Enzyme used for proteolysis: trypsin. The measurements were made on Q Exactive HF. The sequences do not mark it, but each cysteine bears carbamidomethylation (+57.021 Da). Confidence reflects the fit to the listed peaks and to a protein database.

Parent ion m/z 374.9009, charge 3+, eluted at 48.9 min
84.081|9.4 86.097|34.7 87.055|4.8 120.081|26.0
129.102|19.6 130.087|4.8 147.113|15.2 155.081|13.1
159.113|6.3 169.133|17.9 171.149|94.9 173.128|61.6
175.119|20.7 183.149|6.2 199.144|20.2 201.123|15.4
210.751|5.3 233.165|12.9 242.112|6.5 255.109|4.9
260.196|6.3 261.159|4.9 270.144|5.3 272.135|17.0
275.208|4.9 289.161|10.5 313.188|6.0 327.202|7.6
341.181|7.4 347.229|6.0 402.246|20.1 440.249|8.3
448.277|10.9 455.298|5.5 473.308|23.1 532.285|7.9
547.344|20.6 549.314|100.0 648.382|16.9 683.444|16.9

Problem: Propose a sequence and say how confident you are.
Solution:
#1 VSGPVPLPTKK (0.99)

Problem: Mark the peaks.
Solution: 84.081 = imm K-NH3 | 86.097 = imm L/I | 129.102 = y1-H2O+ | 130.087 = y1-NH3+ | 147.113 = y1+ | 159.113 = a2+ | 275.208 = y2+ | 313.188 = a4+ | 341.181 = b4+ | 440.249 = b5+ | 455.298 = y4-H2O+ | 473.308 = y4+ | 683.444 = y6+

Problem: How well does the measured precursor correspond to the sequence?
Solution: Calc. m/z 374.9009, error 0.0 ppm.